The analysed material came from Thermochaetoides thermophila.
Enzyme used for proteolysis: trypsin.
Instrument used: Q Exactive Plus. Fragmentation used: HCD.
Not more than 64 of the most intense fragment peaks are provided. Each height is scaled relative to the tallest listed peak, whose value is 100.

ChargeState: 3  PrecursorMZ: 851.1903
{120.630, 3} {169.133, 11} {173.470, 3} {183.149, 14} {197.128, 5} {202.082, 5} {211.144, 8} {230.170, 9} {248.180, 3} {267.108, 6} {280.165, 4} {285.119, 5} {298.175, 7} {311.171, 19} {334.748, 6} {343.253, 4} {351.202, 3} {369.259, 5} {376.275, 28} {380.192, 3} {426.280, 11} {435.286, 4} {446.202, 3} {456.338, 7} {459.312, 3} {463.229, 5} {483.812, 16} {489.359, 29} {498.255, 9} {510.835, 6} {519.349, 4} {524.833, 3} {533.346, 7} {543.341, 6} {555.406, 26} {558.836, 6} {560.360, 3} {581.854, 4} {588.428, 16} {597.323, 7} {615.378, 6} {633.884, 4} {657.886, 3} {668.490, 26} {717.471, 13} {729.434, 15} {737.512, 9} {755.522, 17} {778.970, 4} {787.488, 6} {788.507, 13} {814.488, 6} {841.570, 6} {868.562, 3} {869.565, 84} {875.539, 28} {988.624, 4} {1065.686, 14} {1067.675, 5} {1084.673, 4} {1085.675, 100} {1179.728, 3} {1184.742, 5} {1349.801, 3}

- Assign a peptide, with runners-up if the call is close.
  (+229.16)-ILVISNPVNSTVPISAEVLK(+229.16)
Posterior probability: 0.90

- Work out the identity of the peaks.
  169.133  PV-CO internal
183.149  PI-CO internal
197.128  PV internal
202.082  SN internal
211.144  PI internal
230.170  cleaved tag
280.165  TVP-H2O internal
298.175  TVP internal
311.171  NPV internal
343.253  b1
376.275  y1
456.338  b2
489.359  y2
498.255  PISAE internal
543.341  y8^2
555.406  b3
588.428  y3
597.323  PISAEV internal
668.490  b4
717.471  y4
737.512  b5-H2O
755.522  b5
788.507  y5
841.570  a6
869.565  b6
875.539  y6
988.624  y7
1065.686  b8
1067.675  y8-H2O
1085.675  y8
1179.728  b9
1184.742  y9
1349.801  b11-H2O

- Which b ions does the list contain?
  b1, b2, b3, b4, b5, b6, b8 and b9.

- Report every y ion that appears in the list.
  y1, y2, y3, y4, y5, y6, y7, y8 and y9.

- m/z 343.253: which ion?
  m/z 343.253 = b1; the first residue (I), charge 1+.